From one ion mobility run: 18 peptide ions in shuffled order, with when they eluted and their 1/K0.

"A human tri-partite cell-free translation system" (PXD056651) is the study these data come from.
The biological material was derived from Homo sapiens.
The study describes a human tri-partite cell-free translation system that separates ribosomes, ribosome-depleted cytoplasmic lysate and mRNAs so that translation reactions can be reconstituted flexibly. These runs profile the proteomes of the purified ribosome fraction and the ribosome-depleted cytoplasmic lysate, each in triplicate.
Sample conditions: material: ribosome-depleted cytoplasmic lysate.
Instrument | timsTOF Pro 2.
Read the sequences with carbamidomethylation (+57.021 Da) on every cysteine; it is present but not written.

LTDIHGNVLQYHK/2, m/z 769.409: 37.4 min, 1/K0 1.024
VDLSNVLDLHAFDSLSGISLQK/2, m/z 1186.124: 104.4 min, 1/K0 1.295
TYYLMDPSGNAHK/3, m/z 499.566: 43.4 min, 1/K0 0.768
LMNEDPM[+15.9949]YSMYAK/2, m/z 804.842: 52.5 min, 1/K0 1.031
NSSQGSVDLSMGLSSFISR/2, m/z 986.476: 94.6 min, 1/K0 1.133
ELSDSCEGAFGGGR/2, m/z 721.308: 35.1 min, 1/K0 0.953
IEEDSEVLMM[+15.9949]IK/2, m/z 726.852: 68.1 min, 1/K0 0.987
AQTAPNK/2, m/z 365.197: 5.1 min, 1/K0 0.700
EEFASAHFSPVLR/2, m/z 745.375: 61.5 min, 1/K0 1.028
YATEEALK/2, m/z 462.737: 22.4 min, 1/K0 0.797
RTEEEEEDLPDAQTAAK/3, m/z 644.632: 28.4 min, 1/K0 0.912
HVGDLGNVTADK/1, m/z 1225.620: 25.9 min, 1/K0 1.532
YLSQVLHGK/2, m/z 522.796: 30.3 min, 1/K0 0.876
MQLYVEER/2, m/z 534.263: 45.7 min, 1/K0 0.870
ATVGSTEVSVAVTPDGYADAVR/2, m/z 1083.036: 71.3 min, 1/K0 1.226
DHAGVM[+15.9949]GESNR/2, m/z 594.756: 8.9 min, 1/K0 0.863
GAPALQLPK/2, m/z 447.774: 53.0 min, 1/K0 0.801
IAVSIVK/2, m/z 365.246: 44.9 min, 1/K0 0.709